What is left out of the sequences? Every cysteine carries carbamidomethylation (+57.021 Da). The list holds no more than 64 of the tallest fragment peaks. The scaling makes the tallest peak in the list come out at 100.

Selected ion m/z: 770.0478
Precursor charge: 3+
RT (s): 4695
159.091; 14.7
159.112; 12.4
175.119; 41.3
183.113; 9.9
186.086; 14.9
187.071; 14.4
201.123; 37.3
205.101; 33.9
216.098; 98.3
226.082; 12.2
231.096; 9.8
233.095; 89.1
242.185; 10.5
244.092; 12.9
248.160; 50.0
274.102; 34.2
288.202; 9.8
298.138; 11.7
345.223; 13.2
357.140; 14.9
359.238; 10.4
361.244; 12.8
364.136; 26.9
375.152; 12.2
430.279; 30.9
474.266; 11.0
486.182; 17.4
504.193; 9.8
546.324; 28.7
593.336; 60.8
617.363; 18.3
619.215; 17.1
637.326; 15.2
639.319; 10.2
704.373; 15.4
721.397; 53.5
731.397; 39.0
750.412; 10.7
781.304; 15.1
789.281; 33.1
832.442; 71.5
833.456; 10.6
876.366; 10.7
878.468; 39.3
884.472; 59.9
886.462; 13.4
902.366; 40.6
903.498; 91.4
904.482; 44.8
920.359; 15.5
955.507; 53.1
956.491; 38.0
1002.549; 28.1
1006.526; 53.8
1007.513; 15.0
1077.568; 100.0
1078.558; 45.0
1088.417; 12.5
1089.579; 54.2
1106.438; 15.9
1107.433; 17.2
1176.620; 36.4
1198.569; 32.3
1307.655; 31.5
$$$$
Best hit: SGETEDSTIADISVATNAGQIKT
Probability correct: 99%
Modified residues: none
Elemental formula: C94H158N26O41
Monoisotopic mass: 2307.1078 Da
Share of listed intensity explained: 36%
Bond coverage: 14 of 22
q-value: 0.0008
Precursor neutral mass: 2307.122 Da
Stretches of unproven order: S1-E3, S7-D11, G19-Q20, K22-T23
Annotation:
248.160,y2
274.102,b3
357.140,b4-H2O
361.244,y3
375.152,b4
486.182,b5-H2O
504.193,b5
546.324,y5
593.336,y12-NH3²⁺
617.363,y6
619.215,b6
731.397,y7
789.281,b8-H2O
832.442,y8
886.462,y9-NH3
902.366,b9-H2O
903.498,y9
1002.549,y10
1088.417,b11-H2O
1089.579,y11
1106.438,b11
1107.433,b11 13C

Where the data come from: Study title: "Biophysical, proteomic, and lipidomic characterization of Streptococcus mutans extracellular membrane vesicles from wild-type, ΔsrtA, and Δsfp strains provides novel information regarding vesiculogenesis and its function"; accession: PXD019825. Organism(s): Streptococcus mutans serotype C. The sample: material: cytoplasmic membrane; medium: Terleckyj defined medium; genotype: sfp deletion. Protein digestion was performed with trypsin. Tandem mass spectra were obtained on Q Exactive HF.